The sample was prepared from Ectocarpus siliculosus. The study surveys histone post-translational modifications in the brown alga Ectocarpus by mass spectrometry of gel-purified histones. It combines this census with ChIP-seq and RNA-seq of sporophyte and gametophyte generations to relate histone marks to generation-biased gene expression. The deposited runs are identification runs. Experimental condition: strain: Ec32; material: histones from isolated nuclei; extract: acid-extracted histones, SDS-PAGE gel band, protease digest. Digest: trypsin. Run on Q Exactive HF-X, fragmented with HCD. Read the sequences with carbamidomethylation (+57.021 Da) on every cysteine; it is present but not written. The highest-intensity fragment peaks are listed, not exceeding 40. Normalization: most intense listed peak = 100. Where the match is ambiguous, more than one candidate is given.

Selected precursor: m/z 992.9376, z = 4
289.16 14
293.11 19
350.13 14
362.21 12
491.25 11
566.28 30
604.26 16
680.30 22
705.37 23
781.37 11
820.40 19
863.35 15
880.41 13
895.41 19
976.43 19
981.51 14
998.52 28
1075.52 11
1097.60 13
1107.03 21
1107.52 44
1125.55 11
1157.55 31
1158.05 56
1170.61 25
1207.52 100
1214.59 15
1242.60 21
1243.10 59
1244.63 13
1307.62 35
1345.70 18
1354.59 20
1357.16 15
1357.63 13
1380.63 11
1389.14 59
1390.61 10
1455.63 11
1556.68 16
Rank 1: ENAAYEGGAIYTDDGSVANGEAASVTTFPDDTVFEDNR (tentative)
Fragment matches: y2 = 289.16, internal YEG = 350.13, y10^2 = 604.26, y5 = 680.30, b9 = 863.35, y7 = 880.41, b10 = 976.43, y10 = 1207.52, y11 = 1354.59, y12 = 1455.63, y13 = 1556.68
Probably mixed in: VVYEGLTGGLDFLKDDENINSQPFM[+15.9949]R/3 at m/z 991.82, with b3 = 362.21, b4 = 491.25, y4 = 566.28, y6 = 781.37, y7 = 895.41